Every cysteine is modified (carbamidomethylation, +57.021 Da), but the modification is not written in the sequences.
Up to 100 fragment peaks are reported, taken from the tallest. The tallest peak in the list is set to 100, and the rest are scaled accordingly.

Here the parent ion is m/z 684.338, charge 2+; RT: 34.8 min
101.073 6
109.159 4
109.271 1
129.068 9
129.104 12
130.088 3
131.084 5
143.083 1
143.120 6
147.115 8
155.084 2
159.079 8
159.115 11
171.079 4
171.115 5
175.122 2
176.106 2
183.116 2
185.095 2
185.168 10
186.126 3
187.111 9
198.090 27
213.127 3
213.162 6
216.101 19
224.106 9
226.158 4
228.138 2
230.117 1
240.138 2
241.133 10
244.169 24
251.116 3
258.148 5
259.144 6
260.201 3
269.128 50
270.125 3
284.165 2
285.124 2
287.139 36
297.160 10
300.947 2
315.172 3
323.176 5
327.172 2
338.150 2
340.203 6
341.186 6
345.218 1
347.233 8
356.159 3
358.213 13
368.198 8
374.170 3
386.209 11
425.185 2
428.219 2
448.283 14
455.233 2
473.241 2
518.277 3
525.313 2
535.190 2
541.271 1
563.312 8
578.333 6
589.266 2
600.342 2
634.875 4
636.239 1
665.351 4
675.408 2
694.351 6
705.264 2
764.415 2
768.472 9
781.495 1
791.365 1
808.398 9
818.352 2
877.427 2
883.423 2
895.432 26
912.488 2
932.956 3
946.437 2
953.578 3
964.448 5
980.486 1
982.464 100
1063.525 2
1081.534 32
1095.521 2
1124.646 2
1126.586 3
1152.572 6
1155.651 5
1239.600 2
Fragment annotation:
ion	m/z
y1 +K	147.12
y2 +L	260.20
y3 +S	347.23
y4 +T	448.28
y5 +D	563.31
y6 +M	694.35
y7 +N	808.40
y8 +S	895.43
y9 +S	982.46
y10 +V	1081.53
y10^2	541.27
y11 +A	1152.57
y12 +S	1239.60
b2 +GA	129.07
b3 +S	216.10
b4 +A	287.14
b5 +V	386.21
b6 +S	473.24
y1-H2O	129.10
y1-NH3	130.09
y7-NH3	791.37
y8-H2O	877.43
y9-H2O	964.45
y10-H2O	1063.53
b3-H2O	198.09
b4-H2O	269.13
b5-H2O	368.20
b6-H2O	455.23
a2	101.07
a4	259.14
a5	358.21
int AS-CO	131.08
int AV-CO	143.12
int AS	159.08
int VS-CO	159.12
int AV	171.12
int VS	187.11
int ASA	230.12
int SAV-H2O	240.14
int SAV	258.15
Ranked matches: {"GASAVSSNMDTSLK": 0.99}
PTMs: none | Explained intensity: 69% | Bond coverage: 12 of 13 | Neutral mass: 1366.661 Da

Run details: Conditions of this sample: material: bacterial cells; medium: meat simulation medium; time: exponential growth phase. Proteolysis was carried out with trypsin. The mass spectrometer used was Q Exactive HF-X, with HCD as the fragmentation method.